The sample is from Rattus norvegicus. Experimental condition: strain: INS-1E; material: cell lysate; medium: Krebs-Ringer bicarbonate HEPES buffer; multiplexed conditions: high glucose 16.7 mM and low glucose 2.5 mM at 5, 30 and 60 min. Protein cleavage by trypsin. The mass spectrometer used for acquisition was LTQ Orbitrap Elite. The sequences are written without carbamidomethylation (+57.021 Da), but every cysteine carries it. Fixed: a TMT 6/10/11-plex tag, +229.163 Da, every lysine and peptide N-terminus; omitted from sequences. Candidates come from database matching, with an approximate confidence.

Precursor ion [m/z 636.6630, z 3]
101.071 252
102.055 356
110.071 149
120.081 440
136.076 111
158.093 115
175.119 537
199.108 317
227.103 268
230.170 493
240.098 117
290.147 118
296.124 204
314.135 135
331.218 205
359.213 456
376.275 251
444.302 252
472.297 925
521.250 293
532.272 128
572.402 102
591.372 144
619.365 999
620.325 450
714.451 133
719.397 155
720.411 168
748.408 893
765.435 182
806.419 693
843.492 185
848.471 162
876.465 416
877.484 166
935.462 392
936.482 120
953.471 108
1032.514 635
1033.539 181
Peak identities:
ion	m/z
y1	175.119
y4	521.250
y5	620.325
y7	806.419
y8	935.462
y9	1032.514
b1	359.213
b2	472.297
b3	619.365
b4	748.408
b5	876.465
y1-17	158.093
a1	331.218
a2	444.302
a3	591.372
a4	720.411
a5	848.471
int(PE-28)	199.108
int(PE)	227.103
int(PES-18)	296.124
int(PES)	314.135
imm Q	101.071
imm E	102.055
imm F	120.081
intact tag	230.170
What it could be: {"EIFEQPESVVNTMR": 0.99}
Intensity explained: 82%
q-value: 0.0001
Precursor neutral mass: 1906.967 Da
Stretches of unproven order: S8-V9, N11-M13